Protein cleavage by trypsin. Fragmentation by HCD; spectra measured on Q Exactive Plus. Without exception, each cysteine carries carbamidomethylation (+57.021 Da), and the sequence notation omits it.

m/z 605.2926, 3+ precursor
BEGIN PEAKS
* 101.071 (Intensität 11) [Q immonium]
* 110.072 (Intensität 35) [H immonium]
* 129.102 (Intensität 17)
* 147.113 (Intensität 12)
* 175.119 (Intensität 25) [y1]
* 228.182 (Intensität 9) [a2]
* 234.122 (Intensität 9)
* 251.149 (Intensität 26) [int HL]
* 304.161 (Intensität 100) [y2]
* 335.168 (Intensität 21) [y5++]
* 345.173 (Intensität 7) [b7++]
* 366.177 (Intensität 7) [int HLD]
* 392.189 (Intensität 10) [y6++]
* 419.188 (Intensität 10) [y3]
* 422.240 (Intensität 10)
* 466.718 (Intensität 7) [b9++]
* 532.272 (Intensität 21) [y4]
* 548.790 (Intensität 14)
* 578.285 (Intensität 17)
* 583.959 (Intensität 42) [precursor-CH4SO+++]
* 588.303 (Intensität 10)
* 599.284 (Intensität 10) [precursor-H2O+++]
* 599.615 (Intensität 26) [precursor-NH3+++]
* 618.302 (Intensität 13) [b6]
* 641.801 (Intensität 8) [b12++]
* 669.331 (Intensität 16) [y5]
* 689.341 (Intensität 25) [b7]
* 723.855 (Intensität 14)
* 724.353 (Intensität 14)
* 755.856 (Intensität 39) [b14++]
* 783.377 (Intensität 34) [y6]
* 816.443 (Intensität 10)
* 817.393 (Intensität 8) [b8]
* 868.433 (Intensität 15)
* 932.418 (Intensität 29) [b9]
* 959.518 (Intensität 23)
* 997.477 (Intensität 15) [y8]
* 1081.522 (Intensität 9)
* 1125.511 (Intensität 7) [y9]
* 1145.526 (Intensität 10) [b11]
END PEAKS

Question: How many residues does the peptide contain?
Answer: Residue count: 16.

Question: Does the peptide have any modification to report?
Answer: Yes. To report: oxidation on M3.

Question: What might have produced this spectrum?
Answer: RVM(ox)ASGAQDVNHLDER (prob. 99%)

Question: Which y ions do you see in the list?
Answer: y1, y2, y3, y4, y5, y6, y8 and y9.